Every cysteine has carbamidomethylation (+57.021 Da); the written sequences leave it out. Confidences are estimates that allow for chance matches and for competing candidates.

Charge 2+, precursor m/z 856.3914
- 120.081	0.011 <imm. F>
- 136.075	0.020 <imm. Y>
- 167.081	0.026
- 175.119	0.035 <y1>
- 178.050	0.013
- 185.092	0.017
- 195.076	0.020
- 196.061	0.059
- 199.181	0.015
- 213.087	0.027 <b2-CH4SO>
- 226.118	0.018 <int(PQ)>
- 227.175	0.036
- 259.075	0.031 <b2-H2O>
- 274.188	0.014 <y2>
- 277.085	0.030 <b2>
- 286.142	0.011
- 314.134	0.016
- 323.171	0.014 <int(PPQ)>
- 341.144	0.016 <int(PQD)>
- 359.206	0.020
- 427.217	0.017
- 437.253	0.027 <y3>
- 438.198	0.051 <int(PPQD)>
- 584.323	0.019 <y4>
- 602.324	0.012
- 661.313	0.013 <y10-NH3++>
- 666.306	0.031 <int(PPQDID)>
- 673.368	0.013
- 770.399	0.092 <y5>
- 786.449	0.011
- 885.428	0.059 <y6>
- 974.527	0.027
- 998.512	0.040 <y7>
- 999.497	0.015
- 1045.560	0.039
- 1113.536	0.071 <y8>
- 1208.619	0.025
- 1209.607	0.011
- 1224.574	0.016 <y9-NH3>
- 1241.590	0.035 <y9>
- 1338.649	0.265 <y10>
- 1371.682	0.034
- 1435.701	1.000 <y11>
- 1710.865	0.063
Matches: {"EM(ox)PPQDIDWFYVR": "99%"}
Modified residues: oxidation on M2 | Error: -1.7 ppm | Explained intensity: 80% | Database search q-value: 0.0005 | Order not shown by the fragments: E1-M2

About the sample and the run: Organism: Sordaria macrospora. Proteolytic enzyme: trypsin. What were the spectra measured on? Q Exactive HF. Multiply charged fragments may be listed at their singly charged m/z, since the data were charge-deconvoluted.